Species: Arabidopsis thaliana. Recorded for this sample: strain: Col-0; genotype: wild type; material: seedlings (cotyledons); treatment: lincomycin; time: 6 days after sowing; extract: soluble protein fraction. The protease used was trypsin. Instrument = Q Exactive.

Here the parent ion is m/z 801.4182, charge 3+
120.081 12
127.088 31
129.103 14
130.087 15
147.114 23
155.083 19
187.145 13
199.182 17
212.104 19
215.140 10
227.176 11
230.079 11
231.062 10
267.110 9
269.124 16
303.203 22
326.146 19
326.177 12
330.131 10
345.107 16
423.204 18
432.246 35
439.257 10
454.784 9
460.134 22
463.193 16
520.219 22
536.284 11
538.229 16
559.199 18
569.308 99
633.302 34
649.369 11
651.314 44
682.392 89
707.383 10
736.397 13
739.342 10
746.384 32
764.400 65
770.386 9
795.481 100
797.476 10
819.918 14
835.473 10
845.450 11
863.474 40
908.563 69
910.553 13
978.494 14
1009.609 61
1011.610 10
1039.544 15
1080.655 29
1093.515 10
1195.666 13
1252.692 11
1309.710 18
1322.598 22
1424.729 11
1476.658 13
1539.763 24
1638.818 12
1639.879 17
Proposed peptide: GPGGGPDLIVDDGGDATLLIHEGVK
Confidence: likely
Other possibilities: PGGGGPDLIVDDGGDATLLIHEGVK (unlikely)
Fragment matches, taking the likeliest candidate:
- 127.09: a(2)+
- 129.10: y(1)-H2O+
- 130.09: y(1)-NH3+
- 147.11: y(1)+
- 155.08: b(2)+
- 187.15: TL-CO internal
- 199.18: LI-CO internal
- 212.10: b(3)+
- 215.14: TL internal
- 227.18: LI internal
- 230.08: DGG internal
- 231.06: DD internal
- 267.11: HE internal
- 269.12: b(4)+
- 303.20: y(3)+
- 326.15: b(5)+
- 330.13: VDD internal
- 345.11: DDGG internal
- 423.20: b(6)+
- 432.25: y(4)+
- 439.26: PDLI internal
- 454.78: y(8)++
- 520.22: b(7)-H2O+
- 538.23: b(7)+
- 569.31: y(5)+
- 633.30: b(8)-H2O+
- 651.31: b(8)+
- 682.39: y(6)+
- 746.38: b(9)-H2O+
- 764.40: b(9)+
- 770.39: y(15)++
- 795.48: y(7)+
- 819.92: y(16)++
- 835.47: a(10)+
- 845.45: b(10)-H2O+
- 863.47: b(10)+
- 908.56: y(8)+
- 978.49: b(11)+
- 1009.61: y(9)+
- 1080.66: y(10)+
- 1093.52: b(12)+
- 1195.67: y(11)+
- 1252.69: y(12)+
- 1309.71: y(13)+
- 1322.60: b(15)+
- 1424.73: y(14)+
- 1476.66: b(17)-H2O+
- 1539.76: y(15)+
- 1638.82: y(16)+